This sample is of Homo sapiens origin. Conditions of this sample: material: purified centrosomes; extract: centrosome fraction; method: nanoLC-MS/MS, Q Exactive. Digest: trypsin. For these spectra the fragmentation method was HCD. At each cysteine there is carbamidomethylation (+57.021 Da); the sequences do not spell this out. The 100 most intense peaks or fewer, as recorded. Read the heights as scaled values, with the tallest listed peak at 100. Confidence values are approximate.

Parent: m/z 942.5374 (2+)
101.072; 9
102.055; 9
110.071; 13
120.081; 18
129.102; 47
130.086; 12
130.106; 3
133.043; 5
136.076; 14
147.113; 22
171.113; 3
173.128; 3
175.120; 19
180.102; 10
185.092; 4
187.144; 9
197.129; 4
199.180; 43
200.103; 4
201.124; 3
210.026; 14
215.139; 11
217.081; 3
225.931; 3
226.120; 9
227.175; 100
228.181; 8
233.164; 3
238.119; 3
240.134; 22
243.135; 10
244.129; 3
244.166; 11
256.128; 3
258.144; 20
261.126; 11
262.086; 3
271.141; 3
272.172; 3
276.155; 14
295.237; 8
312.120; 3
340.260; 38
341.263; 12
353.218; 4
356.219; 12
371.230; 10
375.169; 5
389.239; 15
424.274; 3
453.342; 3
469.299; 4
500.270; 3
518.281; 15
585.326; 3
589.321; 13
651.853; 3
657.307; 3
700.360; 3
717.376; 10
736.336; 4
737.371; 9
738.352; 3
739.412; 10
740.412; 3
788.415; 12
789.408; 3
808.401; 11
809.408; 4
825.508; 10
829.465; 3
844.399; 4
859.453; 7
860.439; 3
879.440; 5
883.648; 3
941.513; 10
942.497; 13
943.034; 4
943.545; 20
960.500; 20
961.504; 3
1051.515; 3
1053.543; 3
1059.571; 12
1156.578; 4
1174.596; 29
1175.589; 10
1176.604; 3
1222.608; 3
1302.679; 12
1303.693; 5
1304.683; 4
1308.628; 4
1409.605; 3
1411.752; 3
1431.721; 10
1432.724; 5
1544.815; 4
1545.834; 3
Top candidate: ILLLEKDVTAAQAELEK - 99%
Modifications: none
Elemental formula: C84H146N20O28
Share of listed intensity explained: 63%
Bonds covered: 15 of 16
Protein match: CDK5 regulatory subunit-associated protein 2 (CDK5RAP2, Q96SN8)
Neutral mass: 1883.060 Da
Peak identities:
  147.113 y1
  276.155 y2
  389.239 y3
  518.281 y4
  589.321 y5
  717.376 y6
  788.415 y7
  859.453 y8
  960.500 y9
  1059.571 y10
  1174.596 y11
  1302.679 y12
  651.853 y12^2
  1431.721 y13
  1544.815 y14
  227.175 b2
  340.260 b3
  453.342 b4
  825.508 b7
  129.102 y1-H2O
  130.086 y1-NH3
  258.144 y2-H2O
  371.230 y3-H2O
  500.270 y4-H2O
  1156.578 y11-H2O
  739.412 b14-H2O^2
  199.180 a2
  173.128 VT-CO internal
  200.103 AQ internal
  201.124 VT internal
  215.139 LE-CO internal
  243.135 LE internal
  244.129 KD internal
  271.141 AAQ internal
  356.219 LLE internal
  469.299 LLLE internal
  101.072 imm(Q)
  102.055 imm(E)
  130.106 y1-H2O+i
  228.181 b2+i
  341.263 b3+i
  961.504 y9+i
  1175.589 y11+i
  1303.693 y12+i
  1432.724 y13+i